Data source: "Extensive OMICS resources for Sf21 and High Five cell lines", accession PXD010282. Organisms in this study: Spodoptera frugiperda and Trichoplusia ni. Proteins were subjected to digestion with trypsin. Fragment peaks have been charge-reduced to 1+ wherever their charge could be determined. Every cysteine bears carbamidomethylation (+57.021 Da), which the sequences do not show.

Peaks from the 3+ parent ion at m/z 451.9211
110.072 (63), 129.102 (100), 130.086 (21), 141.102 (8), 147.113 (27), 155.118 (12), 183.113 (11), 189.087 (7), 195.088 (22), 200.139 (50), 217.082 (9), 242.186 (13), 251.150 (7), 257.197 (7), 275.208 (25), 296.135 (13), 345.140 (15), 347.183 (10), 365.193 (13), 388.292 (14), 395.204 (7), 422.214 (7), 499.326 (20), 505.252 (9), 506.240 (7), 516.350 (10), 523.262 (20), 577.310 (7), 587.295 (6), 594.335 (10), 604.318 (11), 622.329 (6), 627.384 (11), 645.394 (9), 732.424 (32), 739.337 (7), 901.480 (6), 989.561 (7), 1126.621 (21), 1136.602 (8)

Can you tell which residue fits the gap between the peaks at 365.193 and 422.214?
The residue matching the gap of 57.021 is glycine (G), residue mass 57.021.

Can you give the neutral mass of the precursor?
The value is 1352.741 Da, the product of (m/z − 1.00728) and 3.

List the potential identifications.
- NIHGTVSEQLKK 0.99

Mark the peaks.
147.113 y1 | 275.208 y2 | 388.292 y3 | 516.350 y4 | 645.394 y5 | 732.424 y6 | 989.561 y9 | 1126.621 y10 | 365.193 b3 | 422.214 b4 | 523.262 b5 | 622.329 b6 | 129.102 y1-H2O | 130.086 y1-NH3 | 257.197 y2-H2O | 499.326 y4-NH3 | 627.384 y5-H2O | 347.183 b3-H2O | 505.252 b5-H2O | 506.240 b5-NH3 | 200.139 a2 | 594.335 a6 | 189.087 internal-SE-CO | 195.088 internal-HG | 217.082 internal-SE | 242.186 internal-LK | 251.150 internal-IH | 296.135 internal-HGT | 345.140 internal-SEQ | 395.204 internal-HGTV | 110.072 H immonium

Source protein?
Calcium/calmodulin-dependent protein kinase type 1 (LOC118282113, A0A9R0DKQ8, Spodoptera frugiperda), residues 377 to 388 (other genes whose proteins hold it: 2).

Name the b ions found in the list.
b3, b4, b5 and b6.

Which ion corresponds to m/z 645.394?
The m/z 645.394 peak is y5, meaning the last 5 residues (EQLKK), charge 1+.

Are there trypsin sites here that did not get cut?
1 found, after K11.